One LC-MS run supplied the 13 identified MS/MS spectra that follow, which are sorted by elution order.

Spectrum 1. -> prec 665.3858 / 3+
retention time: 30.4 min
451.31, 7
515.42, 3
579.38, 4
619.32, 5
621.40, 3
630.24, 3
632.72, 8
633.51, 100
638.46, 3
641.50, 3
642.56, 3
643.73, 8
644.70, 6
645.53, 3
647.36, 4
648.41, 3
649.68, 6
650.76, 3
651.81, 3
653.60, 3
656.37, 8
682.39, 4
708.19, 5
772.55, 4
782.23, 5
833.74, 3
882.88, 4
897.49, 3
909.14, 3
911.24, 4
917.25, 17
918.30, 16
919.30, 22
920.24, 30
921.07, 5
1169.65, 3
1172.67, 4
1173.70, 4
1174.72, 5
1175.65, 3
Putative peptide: [TMTpro]-K[TMTpro]YEQEQEK[TMTpro] [probable]
Monoisotopic mass: 1993.1302 Da
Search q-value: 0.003
Organism: Homo sapiens
Measured neutral mass: 1993.136 Da
Ions assigned:
451.31 → y1 +K[TMTpro]
579.38 → b4++
643.73 → b5++ +E
772.55 → b7++ +QE

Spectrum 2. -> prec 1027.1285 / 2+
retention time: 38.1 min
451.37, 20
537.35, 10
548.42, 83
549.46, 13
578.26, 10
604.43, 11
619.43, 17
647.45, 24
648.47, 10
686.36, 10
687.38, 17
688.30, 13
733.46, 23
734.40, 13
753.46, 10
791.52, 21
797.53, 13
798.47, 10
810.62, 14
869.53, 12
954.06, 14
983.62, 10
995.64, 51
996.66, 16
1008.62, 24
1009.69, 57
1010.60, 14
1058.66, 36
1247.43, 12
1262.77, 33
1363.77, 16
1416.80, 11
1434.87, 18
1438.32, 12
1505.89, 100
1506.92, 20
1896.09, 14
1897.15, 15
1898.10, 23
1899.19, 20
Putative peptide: [TMTpro]-EEK[TMTpro]PAVTAAPK[TMTpro] [confident]
Monoisotopic mass: 2052.2401 Da
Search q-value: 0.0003
Organism: Homo sapiens
Measured neutral mass: 2052.242 Da
Ions assigned:
451.37 → y1 +K[TMTpro]
548.42 → y2 +P
619.43 → y3 +A
791.52 → y5 +TA
1058.66 → y8 +PAV
810.62 → y10++ +EK[TMTpro]
995.64 → b3 +[TMTpro]-EEK[TMTpro]
1262.77 → b6 +PAV
1363.77 → b7 +T
1434.87 → b8 +A
1505.89 → b9 +A
753.46 → b9++
1416.80 → b8-H2O
549.46 → y2 isotope
996.66 → b3 isotope
1506.92 → b9 isotope

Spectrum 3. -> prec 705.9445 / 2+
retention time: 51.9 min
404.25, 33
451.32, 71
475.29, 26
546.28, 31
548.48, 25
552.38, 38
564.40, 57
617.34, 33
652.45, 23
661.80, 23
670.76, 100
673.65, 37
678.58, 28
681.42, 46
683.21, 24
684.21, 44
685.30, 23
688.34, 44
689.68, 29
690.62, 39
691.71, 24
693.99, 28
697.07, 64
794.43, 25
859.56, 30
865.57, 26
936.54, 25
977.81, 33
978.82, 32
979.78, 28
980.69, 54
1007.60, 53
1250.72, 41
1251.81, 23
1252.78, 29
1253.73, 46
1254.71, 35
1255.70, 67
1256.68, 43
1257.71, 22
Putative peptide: [TMTpro]-VAAALETK[TMTpro] [confident]
Monoisotopic mass: 1409.8739 Da
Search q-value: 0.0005
Organism: Homo sapiens
Measured neutral mass: 1409.874 Da
Ions assigned:
451.32 → y1 +K[TMTpro]
552.38 → y2 +T
681.42 → y3 +E
794.43 → y4 +L
865.57 → y5 +A
936.54 → y6 +A
1007.60 → y7 +A
404.25 → b1 +[TMTpro]-V
475.29 → b2 +A
546.28 → b3 +A
617.34 → b4 +A
859.56 → b6 +LE
697.07 → precursor-H2O++

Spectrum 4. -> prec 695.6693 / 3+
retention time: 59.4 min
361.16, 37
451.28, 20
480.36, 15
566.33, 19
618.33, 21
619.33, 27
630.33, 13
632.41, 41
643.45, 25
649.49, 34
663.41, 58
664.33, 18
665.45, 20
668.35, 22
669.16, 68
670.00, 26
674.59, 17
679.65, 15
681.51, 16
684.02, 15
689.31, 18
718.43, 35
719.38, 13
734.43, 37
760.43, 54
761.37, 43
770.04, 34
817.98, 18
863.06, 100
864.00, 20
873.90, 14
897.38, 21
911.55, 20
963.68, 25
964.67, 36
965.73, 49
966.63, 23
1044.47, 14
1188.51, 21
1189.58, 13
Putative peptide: [TMTpro]-GDAAVYC[Carbamidomethyl]FHAAAGEWR [confident]
Monoisotopic mass: 2083.9859 Da
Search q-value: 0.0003
Organism: Homo sapiens
Measured neutral mass: 2083.986 Da
Ions assigned:
361.16 → y2 +WR
618.33 → y5 +AGE
689.31 → y6 +A
760.43 → y7 +A
897.38 → y8 +H
1044.47 → y9 +F
619.33 → b4
718.43 → b5 +V
1188.51 → b8 +YC[Carbamidomethyl]F
663.41 → b9++ +H
770.04 → b12++ +AAA
863.06 → b14++ +GE
719.38 → b5 isotope
1189.58 → b8 isotope

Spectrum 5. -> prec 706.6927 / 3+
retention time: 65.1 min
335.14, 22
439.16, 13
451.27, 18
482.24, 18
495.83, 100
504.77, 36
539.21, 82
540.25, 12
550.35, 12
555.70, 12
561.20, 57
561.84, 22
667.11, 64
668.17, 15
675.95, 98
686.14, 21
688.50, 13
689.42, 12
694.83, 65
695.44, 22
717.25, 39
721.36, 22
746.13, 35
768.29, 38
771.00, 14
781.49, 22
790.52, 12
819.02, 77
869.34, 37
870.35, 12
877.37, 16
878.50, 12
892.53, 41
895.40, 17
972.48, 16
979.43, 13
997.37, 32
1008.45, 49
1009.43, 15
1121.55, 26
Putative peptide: [TMTpro]-M[Oxidation]NDLTIIQTTQGFC[Carbamidomethyl]R [confident]
Monoisotopic mass: 2117.0570 Da
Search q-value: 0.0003
Organism: Homo sapiens
Measured neutral mass: 2117.056 Da
Ions assigned:
335.14 → y2 +C[Carbamidomethyl]R
482.24 → y3 +F
539.21 → y4 +G
768.29 → y6 +TQ
869.34 → y7 +T
997.37 → y8 +Q
555.70 → y9++ +I
895.40 → b5
1008.45 → b6 +I
1121.55 → b7 +I
561.20 → b7++
675.95 → b9++ +QT
790.52 → b11++ +TQ
819.02 → b12++ +G
892.53 → b13++ +F
972.48 → b14++ +C[Carbamidomethyl]
979.43 → y8-H2O
877.37 → b5-H2O
717.25 → b10-H2O++
781.49 → b11-H2O++
667.11 → y5 or b9-H2O++
540.25 → y4 isotope
870.35 → y7 isotope
1009.43 → b6 isotope

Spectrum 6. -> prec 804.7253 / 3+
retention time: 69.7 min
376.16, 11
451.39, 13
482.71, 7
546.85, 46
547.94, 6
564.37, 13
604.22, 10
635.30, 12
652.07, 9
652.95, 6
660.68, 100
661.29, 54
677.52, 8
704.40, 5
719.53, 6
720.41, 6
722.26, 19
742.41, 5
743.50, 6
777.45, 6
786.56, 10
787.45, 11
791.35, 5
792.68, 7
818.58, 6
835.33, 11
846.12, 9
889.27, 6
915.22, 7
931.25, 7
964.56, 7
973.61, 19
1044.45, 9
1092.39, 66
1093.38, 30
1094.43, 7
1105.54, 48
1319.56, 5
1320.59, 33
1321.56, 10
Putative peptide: [TMTpro]-QAMSLEENLPC[Carbamidomethyl]ISC[Carbamidomethyl]VSNR [probable]
Monoisotopic mass: 2411.1568 Da
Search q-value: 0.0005
Organism: Homo sapiens
Measured neutral mass: 2411.154 Da
Ions assigned:
376.16 → y3 +SNR
835.33 → y7
1092.39 → y9 +PC[Carbamidomethyl]
546.85 → y9++
1319.56 → y11 +NL
964.56 → b6
482.71 → b6++
604.22 → b8++ +EN
1320.59 → b9 +L
661.29 → b9++
635.30 → b3 or y5
722.26 → y6 or b4
846.12 → b12++ or y14++
1321.56 → b9 isotope

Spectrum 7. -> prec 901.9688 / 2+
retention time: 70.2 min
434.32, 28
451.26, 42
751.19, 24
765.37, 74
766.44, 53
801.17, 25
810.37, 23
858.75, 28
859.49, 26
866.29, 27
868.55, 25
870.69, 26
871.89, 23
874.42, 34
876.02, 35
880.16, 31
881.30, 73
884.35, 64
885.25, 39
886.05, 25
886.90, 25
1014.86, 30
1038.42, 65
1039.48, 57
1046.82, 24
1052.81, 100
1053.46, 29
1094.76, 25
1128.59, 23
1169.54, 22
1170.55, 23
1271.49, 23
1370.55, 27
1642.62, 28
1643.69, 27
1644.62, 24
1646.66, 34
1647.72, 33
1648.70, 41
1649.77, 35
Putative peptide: [TMTpro]-EVTSMADSLYNIR [probable]
Monoisotopic mass: 1801.9205 Da
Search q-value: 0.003
Organism: Homo sapiens
Measured neutral mass: 1801.923 Da
Ions assigned:
765.37 → y6
880.16 → y7 +D
1169.54 → y10 +SMA
434.32 → b1 +[TMTpro]-E
1038.42 → b7

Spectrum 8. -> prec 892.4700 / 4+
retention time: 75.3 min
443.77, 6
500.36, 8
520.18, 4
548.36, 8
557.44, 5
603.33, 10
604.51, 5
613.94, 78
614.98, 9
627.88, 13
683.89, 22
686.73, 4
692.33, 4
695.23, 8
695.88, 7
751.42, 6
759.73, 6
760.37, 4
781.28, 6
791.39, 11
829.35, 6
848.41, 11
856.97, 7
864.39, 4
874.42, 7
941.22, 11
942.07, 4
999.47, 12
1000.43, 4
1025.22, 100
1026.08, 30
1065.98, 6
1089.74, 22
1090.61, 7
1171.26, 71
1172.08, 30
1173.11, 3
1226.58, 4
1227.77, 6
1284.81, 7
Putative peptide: [TMTpro]-SPNPEGINIYEPAPPTGPTQRPLETLGNFR [probable]
Monoisotopic mass: 3565.8490 Da
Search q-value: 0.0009
Organism: Homo sapiens
Measured neutral mass: 3565.851 Da
Ions assigned:
627.88 → y17+++
1025.22 → y19++ +PA
683.89 → y19+++
1089.74 → y20++ +E
1171.26 → y21++ +Y
781.28 → y21+++
1227.77 → y22++ +I
1284.81 → y23++ +N
856.97 → y23+++
603.33 → b3 +[TMTpro]-SPN
829.35 → b5 +PE
999.47 → b7 +GI
500.36 → b7++
1226.58 → b9 +NI
613.94 → b9++
941.22 → y17++ or b15++
1000.43 → b7 isotope

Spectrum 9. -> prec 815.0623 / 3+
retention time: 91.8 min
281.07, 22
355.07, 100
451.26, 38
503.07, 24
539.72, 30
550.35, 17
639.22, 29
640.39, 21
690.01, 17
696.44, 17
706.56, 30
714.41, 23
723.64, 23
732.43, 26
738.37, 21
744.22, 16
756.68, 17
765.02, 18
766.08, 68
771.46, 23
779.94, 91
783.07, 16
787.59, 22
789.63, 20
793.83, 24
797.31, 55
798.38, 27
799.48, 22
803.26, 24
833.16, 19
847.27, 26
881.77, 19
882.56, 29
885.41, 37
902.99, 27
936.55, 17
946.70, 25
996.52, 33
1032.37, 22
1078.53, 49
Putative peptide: [TMTpro]-DYLDLTASNNFFVDDYAR [probable]
Monoisotopic mass: 2442.1664 Da
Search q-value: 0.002
Organism: Homo sapiens
Measured neutral mass: 2442.165 Da
Ions assigned:
639.22 → y5
738.37 → y6 +V
885.41 → y7 +F
1032.37 → y8 +F
696.44 → b3 +[TMTpro]-DYL
706.56 → b10++
779.94 → b11++ +F
902.99 → b13++ +FV
1078.53 → b7-H2O

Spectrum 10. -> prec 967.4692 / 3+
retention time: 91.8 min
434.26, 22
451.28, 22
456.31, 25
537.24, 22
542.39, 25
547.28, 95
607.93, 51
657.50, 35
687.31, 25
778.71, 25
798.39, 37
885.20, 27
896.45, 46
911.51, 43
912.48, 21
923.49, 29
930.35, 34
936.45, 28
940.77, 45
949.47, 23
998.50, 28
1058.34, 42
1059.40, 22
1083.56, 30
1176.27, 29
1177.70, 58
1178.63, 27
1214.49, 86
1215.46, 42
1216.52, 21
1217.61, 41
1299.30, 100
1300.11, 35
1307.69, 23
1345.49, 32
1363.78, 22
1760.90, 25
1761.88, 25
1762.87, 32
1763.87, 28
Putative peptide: [TMTpro]-ELPPGIGDMVELMGVQDQHMDER [confident]
Monoisotopic mass: 2899.3839 Da
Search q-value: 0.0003
Organism: Homo sapiens
Measured neutral mass: 2899.386 Da
Ions assigned:
687.31 → y5
930.35 → y7 +DQ
1058.34 → y8 +Q
1214.49 → y10 +GV
1345.49 → y11 +M
1177.70 → y21++
434.26 → b1 +[TMTpro]-E
547.28 → b2 +L
798.39 → b5 +PPG
911.51 → b6 +I
456.31 → b6++
1083.56 → b8 +GD
542.39 → b8++
657.50 → b10++ +MV
778.71 → b12++ +EL
1176.27 → b19++
1299.30 → b21++ +MD
1363.78 → b22++ +E
607.93 → y10++ or b9++
912.48 → b6 isotope
1059.40 → y8 isotope
1215.46 → y10 isotope

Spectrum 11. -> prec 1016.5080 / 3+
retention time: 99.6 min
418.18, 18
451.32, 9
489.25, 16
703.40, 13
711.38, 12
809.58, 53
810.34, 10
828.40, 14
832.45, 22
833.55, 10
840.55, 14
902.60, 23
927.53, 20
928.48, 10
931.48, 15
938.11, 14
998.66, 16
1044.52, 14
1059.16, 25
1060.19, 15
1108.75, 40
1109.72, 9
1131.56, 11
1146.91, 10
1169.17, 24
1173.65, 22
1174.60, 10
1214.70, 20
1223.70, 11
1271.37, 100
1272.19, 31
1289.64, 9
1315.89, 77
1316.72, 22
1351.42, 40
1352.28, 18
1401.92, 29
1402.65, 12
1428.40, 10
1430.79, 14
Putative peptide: [TMTpro]-SC[Carbamidomethyl]LYVGM[Oxidation]ASDNVDAAELVETIAATAR [confident]
Monoisotopic mass: 3046.4912 Da
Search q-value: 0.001
Organism: Homo sapiens
Measured neutral mass: 3046.502 Da
Ions assigned:
418.18 → y4
489.25 → y5 +A
703.40 → y7 +TI
832.45 → y8 +E
931.48 → y9 +V
1044.52 → y10 +L
1173.65 → y11 +E
1430.79 → y14 +DAA
828.40 → b4
927.53 → b5 +V
1131.56 → b7 +GM[Oxidation]
1289.64 → b9 +AS
809.58 → b12++ +DNV
902.60 → b14++ +DA
938.11 → b15++ +A
1059.16 → b17++ +EL
1108.75 → b18++ +V
1223.70 → b20++ +ET
1315.89 → b22++ +IA
1351.42 → b23++ +A
1401.92 → b24++ +T
1214.70 → b20-H2O++
1271.37 → b21-H2O++
1428.40 → b25-H2O++
833.55 → y8 isotope
928.48 → b5 isotope

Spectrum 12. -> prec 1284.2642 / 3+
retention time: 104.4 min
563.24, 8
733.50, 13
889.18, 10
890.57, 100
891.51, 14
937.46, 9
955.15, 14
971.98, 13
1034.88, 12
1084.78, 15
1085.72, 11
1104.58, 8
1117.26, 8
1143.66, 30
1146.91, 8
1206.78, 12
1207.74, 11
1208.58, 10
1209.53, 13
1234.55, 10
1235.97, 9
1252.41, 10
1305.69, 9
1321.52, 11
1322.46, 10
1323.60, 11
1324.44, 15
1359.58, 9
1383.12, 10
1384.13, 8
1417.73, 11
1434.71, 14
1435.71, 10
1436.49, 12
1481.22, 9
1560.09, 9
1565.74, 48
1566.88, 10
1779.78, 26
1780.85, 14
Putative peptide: [TMTpro]-AGC[Carbamidomethyl]ALLGGETAEMPDMYPPGEYDLAGFAVGAMER [probable]
Monoisotopic mass: 3849.7683 Da
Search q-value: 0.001
Organism: Homo sapiens
Measured neutral mass: 3849.771 Da
Ions assigned:
563.24 → y5
733.50 → y7 +AV
937.46 → y9 +GF
1779.78 → y17
971.98 → y18++ +Y
1143.66 → y21++ +PDM
1209.53 → y22++ +M
1359.58 → y25++ +TAE
1481.22 → y28++ +GGE
1234.55 → b10
1305.69 → b11 +A
1434.71 → b12 +E
1565.74 → b13 +M
955.15 → b16++ +PDM
1560.09 → b27++
1104.58 → y11-NH3
890.57 → y17++ or b6
1435.71 → b12 isotope
1566.88 → b13 isotope
1780.85 → y17 isotope

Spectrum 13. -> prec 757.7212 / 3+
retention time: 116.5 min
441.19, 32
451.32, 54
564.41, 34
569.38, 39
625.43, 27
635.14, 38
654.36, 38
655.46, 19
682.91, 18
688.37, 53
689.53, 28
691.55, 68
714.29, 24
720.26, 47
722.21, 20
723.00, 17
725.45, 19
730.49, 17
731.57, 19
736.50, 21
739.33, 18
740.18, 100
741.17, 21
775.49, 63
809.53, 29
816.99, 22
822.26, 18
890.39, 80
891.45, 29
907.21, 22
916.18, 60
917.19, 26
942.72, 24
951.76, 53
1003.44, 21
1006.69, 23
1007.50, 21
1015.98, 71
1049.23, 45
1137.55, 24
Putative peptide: [Acetyl]-AQQANVGELLAMLDSPM[Oxidation]LGVR [probable]
Monoisotopic mass: 2270.1399 Da
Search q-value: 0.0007
Organism: Homo sapiens
Measured neutral mass: 2270.142 Da
Ions assigned:
688.37 → y6
775.49 → y7 +S
890.39 → y8 +D
1003.44 → y9 +L
809.53 → y15++
916.18 → y17++ +NV
951.76 → y18++ +A
1015.98 → y19++ +Q
441.19 → b4
654.36 → b6 +NV
1137.55 → b11
569.38 → b11++
635.14 → b12++ +M
691.55 → b13++ +L
1049.23 → b20++
942.72 → y18-H2O++
1006.69 → y19-H2O++
655.46 → b6 isotope
689.53 → y6 isotope
891.45 → y8 isotope

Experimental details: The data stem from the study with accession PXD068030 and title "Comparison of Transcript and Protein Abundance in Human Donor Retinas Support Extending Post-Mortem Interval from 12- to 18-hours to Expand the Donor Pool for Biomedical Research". Material from Homo sapiens was analysed. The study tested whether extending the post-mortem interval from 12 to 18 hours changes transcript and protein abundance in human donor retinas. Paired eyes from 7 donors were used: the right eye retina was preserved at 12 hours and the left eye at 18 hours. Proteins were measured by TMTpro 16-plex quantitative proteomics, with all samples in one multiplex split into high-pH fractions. Experimental condition: material: retina (macular punch inferior to fovea); mixed in multiplex: post-mortem interval 12 h and 18 h, 7 donors; fraction: high pH fraction 25% acetonitrile. The digesting enzyme was trypsin. The instrument was Orbitrap Eclipse, and the fragmentation method was CID. Low-resolution MS/MS; allow 0.5 m/z on fragment masses.